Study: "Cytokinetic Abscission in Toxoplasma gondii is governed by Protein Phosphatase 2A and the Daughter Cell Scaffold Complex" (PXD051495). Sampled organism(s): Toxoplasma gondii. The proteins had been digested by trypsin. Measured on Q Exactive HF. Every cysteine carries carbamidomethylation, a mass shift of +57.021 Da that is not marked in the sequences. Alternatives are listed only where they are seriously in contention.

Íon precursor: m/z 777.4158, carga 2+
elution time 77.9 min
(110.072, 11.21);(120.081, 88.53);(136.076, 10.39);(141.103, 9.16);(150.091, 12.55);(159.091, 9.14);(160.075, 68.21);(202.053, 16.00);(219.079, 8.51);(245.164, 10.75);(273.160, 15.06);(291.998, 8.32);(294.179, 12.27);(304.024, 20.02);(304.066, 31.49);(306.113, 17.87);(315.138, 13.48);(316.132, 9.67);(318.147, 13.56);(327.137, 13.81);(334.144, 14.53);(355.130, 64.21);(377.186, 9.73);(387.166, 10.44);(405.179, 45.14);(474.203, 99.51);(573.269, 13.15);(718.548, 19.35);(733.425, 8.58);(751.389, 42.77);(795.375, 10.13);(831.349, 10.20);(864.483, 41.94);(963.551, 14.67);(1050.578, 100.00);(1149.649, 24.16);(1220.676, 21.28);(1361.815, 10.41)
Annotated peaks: 294.179 is y(2) +FK; 751.389 is y(6); 864.483 is y(7) +L; 963.551 is y(8) +V; 1050.578 is y(9) +S; 1149.649 is y(10) +V; 1220.676 is y(11) +A; 334.144 is b(3) +VSM[Oxidation]; 405.179 is b(4) +A; 316.132 is b(3)-H2O; 387.166 is b(4)-H2O; 573.269 is b(6)-H2O; 377.186 is a(4); 219.079 is internal M[Oxidation]A; 306.113 is internal SM[Oxidation]A; 318.147 is internal M[Oxidation]AV; 120.081 is Imm-F
Candidate peptides: {"VSM[Oxidation]AVSVLSQELFK": "firm"}
Modified residues: oxidation on M3; Intensity explained: 51%; Bonds covered: 7 of 13; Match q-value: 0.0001; Source protein: proteasome endopeptidase complex (TGME49_306930, A0A125YJD3); Location: 210-223; Measured neutral mass: 1552.817 Da